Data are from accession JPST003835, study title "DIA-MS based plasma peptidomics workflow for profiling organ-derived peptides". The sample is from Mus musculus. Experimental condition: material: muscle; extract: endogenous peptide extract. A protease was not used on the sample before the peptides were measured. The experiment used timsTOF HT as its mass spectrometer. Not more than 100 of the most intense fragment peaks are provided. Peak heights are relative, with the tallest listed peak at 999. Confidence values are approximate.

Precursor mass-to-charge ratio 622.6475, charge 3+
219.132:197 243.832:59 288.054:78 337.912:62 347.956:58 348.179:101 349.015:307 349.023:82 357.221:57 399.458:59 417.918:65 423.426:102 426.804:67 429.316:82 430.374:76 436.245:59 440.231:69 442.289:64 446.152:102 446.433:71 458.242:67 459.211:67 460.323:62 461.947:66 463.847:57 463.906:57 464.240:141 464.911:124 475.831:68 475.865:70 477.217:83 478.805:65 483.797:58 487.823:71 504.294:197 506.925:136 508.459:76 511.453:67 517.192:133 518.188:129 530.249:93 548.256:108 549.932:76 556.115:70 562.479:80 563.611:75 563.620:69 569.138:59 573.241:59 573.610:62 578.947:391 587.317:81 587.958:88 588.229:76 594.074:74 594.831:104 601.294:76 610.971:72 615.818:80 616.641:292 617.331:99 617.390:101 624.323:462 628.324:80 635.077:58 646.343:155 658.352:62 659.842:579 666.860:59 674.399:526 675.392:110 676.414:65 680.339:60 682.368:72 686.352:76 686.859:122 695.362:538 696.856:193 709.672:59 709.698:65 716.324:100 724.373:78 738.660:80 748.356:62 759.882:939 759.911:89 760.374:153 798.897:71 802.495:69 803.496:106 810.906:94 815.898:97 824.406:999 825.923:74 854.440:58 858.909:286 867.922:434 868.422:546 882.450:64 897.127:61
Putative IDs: {"RLSFGIKGGSDEAAEESL": "high"}
Formula: C79H128N22O30; Intensity explained: 50%; Bond coverage: 10 of 17; Species: Mus musculus
Fragment ions:
| m/z | ion |
|---|---|
| 219.132 | y2+ +SL |
| 348.179 | y3+ +E |
| 477.217 | y4+ +E |
| 548.256 | y5+ +A |
| 357.221 | b3+ +RLS |
| 504.294 | b4+ +F |
| 674.399 | b6+ +GI |
| 802.495 | b7+ +K |
| 624.323 | b12++ |
| 659.842 | b13++ +A |
| 695.362 | b14++ +A |
| 759.882 | b15++ +E |
| 824.406 | b16++ +E |
| 867.922 | b17++ +S |
| 459.211 | y4-H2O+ |
| 530.249 | y5-H2O+ |
| 686.352 | b14-H2O++ |
| 815.898 | b16-NH3++ |
| 858.909 | b17-H2O++ |
| 616.641 | prec-H2O+++ |
| 686.859 | b14-H2O++ isotope |
| 868.422 | b17++ isotope |